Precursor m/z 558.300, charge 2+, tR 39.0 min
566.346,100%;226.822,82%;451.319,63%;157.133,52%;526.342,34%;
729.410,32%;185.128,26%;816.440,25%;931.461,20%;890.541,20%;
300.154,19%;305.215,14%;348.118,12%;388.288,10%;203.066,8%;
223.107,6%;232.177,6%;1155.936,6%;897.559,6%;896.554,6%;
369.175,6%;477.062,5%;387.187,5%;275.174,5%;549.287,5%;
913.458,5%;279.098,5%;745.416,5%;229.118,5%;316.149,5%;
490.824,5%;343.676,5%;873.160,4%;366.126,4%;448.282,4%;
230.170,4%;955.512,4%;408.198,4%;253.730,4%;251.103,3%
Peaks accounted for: {"451.319": "y1", "566.346": "y2", "729.410": "y3", "816.440": "y4", "931.461": "y5", "185.128": "b2", "300.154": "b3", "387.187": "b4", "913.458": "y5-H2O", "369.175": "b4-H2O", "157.133": "a2", "549.287": "precursor-H2O^2", "203.066": "internal DS", "223.107": "internal SY-CO", "229.118": "internal LD", "251.103": "internal SY", "279.098": "internal YD", "316.149": "internal LDS", "348.118": "internal DSY-H2O", "366.126": "internal DSY", "305.215": "tag ion"}
Proposed peptide: ALDSYDK[TMTpro] (prob. 99%)
Monoisotopic mass: 1114.5831 Da
Bond coverage: 5 of 6

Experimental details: For digestion, trypsin was used. Data were collected on Orbitrap Fusion Lumos.